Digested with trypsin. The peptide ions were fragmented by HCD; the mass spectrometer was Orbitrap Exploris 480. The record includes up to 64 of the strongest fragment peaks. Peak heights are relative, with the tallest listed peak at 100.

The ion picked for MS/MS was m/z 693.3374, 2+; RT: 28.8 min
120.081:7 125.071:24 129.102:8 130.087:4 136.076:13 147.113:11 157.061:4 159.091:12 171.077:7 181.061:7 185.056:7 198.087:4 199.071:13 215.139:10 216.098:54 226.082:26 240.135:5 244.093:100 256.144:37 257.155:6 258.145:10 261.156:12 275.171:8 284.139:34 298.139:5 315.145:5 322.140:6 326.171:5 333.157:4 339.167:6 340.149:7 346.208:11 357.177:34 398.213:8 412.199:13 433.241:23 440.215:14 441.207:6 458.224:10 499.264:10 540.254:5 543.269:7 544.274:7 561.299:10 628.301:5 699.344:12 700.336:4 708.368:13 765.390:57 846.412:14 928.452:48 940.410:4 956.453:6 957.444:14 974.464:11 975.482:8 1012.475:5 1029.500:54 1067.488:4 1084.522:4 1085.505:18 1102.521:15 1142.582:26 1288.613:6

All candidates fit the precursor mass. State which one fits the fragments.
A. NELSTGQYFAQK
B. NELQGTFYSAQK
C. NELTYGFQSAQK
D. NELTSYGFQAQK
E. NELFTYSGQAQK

C, sequence NELTYGFQSAQK. How many b and y ions does each candidate match? 7 for A, 8 for B, 13 for C, 9 for D and 7 for E.

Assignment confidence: confident, 99%
Peak identities: 120.081 -> immonium F; 129.102 -> y1-H2O; 130.087 -> y1-NH3; 136.076 -> immonium Y; 147.113 -> y1; 215.139 -> internal-LT; 216.098 -> a2; 226.082 -> b2-H2O; 244.093 -> b2; 258.145 -> y2-NH3; 275.171 -> y2; 322.140 -> internal-TYG; 333.157 -> internal-GFQ; 339.167 -> b3-H2O; 340.149 -> b3-NH3; 346.208 -> y3; 357.177 -> b3; 433.241 -> y4; 440.215 -> b4-H2O; 458.224 -> b4; 544.274 -> y5-NH3; 561.299 -> y5; 708.368 -> y6; 765.390 -> y7; 928.452 -> y8; 1012.475 -> y9-NH3; 1029.500 -> y9; 1142.582 -> y10